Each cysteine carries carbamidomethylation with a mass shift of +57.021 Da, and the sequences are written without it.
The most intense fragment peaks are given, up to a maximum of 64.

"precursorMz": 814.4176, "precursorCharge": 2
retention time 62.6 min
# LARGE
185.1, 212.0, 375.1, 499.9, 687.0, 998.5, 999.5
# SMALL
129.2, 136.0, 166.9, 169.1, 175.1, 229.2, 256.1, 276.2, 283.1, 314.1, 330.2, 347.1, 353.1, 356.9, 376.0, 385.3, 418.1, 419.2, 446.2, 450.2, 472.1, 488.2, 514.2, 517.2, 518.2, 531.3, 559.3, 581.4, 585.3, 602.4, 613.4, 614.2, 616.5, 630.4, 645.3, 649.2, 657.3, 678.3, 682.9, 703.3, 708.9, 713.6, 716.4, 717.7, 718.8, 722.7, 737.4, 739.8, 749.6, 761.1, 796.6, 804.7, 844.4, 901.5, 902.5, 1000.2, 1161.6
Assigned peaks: 175.1 -> y1 +R | 385.3 -> y3 +PL | 514.2 -> y4 +E | 645.3 -> y5 +M | 716.4 -> y6 +A | 844.4 -> y8 +GA | 901.5 -> y9 +G | 998.5 -> y10 +P | 499.9 -> y10++ | 1161.6 -> y11 +Y | 581.4 -> y11++ | 687.0 -> y13++ +PN | 722.7 -> y14++ +A | 185.1 -> b2 +IA | 256.1 -> b3 +A | 630.4 -> b6 +PNY | 450.2 -> b5-NH3 | 613.4 -> b6-NH3 | 602.4 -> a6 | 136.0 -> Y immonium | 902.5 -> y9 iso1 | 999.5 -> y10 iso1
Top hit: IAAPNYPGGAAMEPLR (0.99)
PTMs: none
Elemental formula: C72H114N20O21S
Matched intensity: 60%
Order not shown by the fragments: I1-A2, P4-N5, G9-A10, P14-L15

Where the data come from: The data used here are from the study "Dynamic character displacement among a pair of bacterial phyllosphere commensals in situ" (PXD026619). Organisms in this study: Rhizobium sp. Leaf68 and Sphingomonas sp. Leaf257. Cell pellets lysed in urea with sonication, reduced, alkylated, trypsin digested, C18 desalted; analysed by nanoUPLC on Orbitrap Fusion Tribrid, 3% ACN/0.1% FA resolubilization. Enzymatic digestion was performed using trypsin. Instrument and fragmentation method: Orbitrap Fusion, HCD. Fragments were measured at unit resolution, so match them within 0.5 m/z.